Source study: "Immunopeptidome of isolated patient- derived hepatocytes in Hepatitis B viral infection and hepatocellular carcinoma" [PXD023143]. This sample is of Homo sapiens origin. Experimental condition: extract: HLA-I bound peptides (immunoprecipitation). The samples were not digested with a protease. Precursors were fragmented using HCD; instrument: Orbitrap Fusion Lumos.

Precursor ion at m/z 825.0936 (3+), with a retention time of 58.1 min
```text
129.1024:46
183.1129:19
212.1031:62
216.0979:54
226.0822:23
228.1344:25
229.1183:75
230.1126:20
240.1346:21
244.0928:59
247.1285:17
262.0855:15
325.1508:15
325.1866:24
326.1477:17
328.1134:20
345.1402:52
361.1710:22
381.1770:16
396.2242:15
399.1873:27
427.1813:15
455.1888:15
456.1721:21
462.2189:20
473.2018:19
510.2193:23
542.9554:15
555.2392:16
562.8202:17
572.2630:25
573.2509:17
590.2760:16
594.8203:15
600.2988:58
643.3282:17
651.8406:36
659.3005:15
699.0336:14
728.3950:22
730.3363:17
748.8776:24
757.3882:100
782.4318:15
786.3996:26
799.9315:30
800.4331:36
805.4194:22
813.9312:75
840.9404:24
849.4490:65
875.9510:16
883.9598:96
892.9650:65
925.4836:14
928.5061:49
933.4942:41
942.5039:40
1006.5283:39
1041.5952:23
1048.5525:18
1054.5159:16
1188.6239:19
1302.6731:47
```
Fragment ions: 247.1285: y2 +EV | 361.1710: y3 +N | 462.2189: y4 +T | 590.2760: y5 +Q | 600.2988: b5 | 728.3950: b6 +K | 928.5061: b8 +TV | 1041.5952: b9 +L | 1188.6239: b10 +M[Oxidation] | 594.8203: b10^2+ | 1302.6731: b11 +N | 651.8406: b11^2+ | 757.3882: b13^2+ +PN | 813.9312: b14^2+ +I | 849.4490: b15^2+ +A | 892.9650: b16^2+ +S | 942.5039: b17^2+ +V | 1006.5283: b18^2+ +Q | 229.1183: y2-H2O | 572.2630: y5-H2O | 573.2509: y5-NH3 | 240.1346: b2-H2O | 643.3282: b11-NH3^2+ | 748.8776: b13-NH3^2+ | 805.4194: b14-NH3^2+ | 840.9404: b15-NH3^2+ | 883.9598: b16-H2O^2+ | 933.4942: b17-H2O^2+ | 212.1031: int NP | 216.0979: int TN | 226.0822: int EN-H2O | 228.1344: int NI | 230.1126: int QT | 244.0928: int EN | 262.0855: int M[Oxidation]N | 325.1866: int PNI | 326.1477: int NPN | 345.1402: int TNE | 396.2242: int PNIA | 473.2018: int QTNE
Peptide call: KEENVKTVLM[Oxidation]NPNIASVQTNEV
P(correct): 0.99
Modifications: oxidation on M10; Elemental formula: C104H177N29O38S; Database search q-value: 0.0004; From protein: Carbamoyl-phosphate synthase [ammonia], mitochondrial (CPS1, P31327); Organism: Homo sapiens; Neutral mass: 2472.259 Da; Order not shown by the fragments: K1-V5, T7-V8, P12-N13, E21-V22